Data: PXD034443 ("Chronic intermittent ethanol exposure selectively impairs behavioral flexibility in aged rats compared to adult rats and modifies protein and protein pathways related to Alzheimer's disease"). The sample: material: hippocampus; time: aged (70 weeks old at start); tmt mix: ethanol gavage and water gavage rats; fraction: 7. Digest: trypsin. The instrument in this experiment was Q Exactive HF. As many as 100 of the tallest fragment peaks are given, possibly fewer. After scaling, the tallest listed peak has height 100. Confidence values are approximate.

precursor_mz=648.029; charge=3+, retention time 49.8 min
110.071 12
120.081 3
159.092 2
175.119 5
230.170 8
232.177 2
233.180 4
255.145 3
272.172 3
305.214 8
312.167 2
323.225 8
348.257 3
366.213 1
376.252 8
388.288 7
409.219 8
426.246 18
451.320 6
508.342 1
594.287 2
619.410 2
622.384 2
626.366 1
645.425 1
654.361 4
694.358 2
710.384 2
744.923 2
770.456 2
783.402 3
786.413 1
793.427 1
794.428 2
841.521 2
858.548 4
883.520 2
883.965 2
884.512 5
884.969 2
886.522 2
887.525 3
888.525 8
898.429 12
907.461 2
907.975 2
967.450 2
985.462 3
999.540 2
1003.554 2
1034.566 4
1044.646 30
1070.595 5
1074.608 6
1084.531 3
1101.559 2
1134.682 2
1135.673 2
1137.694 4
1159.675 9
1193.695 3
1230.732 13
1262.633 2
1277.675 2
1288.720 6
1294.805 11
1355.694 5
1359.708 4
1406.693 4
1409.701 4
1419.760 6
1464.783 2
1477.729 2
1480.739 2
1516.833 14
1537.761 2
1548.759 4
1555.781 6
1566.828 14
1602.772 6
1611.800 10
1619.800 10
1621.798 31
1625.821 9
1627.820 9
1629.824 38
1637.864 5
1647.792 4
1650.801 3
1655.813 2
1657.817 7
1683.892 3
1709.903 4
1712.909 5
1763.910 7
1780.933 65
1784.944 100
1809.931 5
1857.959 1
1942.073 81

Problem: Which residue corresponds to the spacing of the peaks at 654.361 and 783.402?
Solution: The observed gap, 129.041, agrees with the residue mass of glutamate (E), 129.043.

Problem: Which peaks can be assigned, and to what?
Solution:
120.08  immonium F
175.12  y1+
255.15  y2-NH3+
272.17  y2+
305.21  tag ion
312.17  y3-NH3+
348.26  a1+
376.25  b1+
409.22  y4-NH3+
426.25  y4+
619.41  internal SVK[TMTpro]
626.37  a3+
654.36  b3+
710.38  y10++
783.40  b4+
841.52  y5-NH3+
858.55  y5+
898.43  b5+
967.45  b6-H2O+
985.46  b6+
1044.65  y7+
1084.53  b7+
1159.68  y8+
1288.72  y9+
1419.76  y10+
1516.83  b8+
1566.83  y11+
1942.07  p+

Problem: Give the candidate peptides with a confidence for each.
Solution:
#1 [TMTpro]-AFMEDSVK[TMTpro]PGPR: 99%